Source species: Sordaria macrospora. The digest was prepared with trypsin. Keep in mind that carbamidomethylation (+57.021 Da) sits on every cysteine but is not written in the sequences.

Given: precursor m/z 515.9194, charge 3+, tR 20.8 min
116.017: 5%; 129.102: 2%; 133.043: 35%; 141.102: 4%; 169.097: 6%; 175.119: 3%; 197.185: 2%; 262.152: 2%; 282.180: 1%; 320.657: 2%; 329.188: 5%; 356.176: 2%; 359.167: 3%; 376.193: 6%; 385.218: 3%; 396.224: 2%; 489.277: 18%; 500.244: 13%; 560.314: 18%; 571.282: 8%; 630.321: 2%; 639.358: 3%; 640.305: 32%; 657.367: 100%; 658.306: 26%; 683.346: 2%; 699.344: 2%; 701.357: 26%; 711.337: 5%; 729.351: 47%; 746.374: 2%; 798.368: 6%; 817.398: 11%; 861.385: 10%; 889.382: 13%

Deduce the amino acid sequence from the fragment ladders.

The neutral mass of the precursor (m/z 515.9194, 3+) is 1544.736 Da.

y ions read from the C-terminal end; the starting point is water plus a proton (19.018):
y1 175.119: +156.101 = R
y2 262.152: +87.033 = S
y3 376.193: +114.041 = N
y4 489.277: +113.084 = L/I
y5 560.314: +71.037 = A
y6 657.367: +97.053 = P
y7 817.398: +160.031 = C(+57.02)
From the final y ion to the whole peptide (MH+): 728.35 = an unresolved gap

Reading from the N-terminal end, the b series starts at a proton (1.007):
b 385.218: +384.211 = an unresolved gap
b 500.244: +115.026 = D
b 571.282: +71.038 = A
b 729.351: +158.069 = a gap consistent with A + S, or G + T
b 889.382: +160.031 = C(+57.02)

Result: [384.211]DA[158.069]CPALNSR, incomplete where a mass is shown. L = Leu or Ile.

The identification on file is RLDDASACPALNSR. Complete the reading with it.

RLD accounts for the 384.211 gap (calc. 384.212).
SA accounts for the 158.069 gap (calc. 158.069).
Peptide mass: 1544.737 Da (calculated).

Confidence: confident
Explained peaks:
133.043: immonium C(cam)
141.102: int. PA-CO
169.097: int. PA
175.119: y1
262.152: y2
282.180: int. PAL
320.657: b6-H2O^2+
329.188: y6^2+
356.176: b7-H2O^2+
359.167: y3-NH3
376.193: y3
385.218: b3
396.224: int. PALN
489.277: y4
500.244: b4
560.314: y5
571.282: b5
639.358: y6-H2O
640.305: b6-H2O
657.367: y6
701.357: a7
711.337: b7-H2O
729.351: b7
817.398: y7
861.385: a8
889.382: b8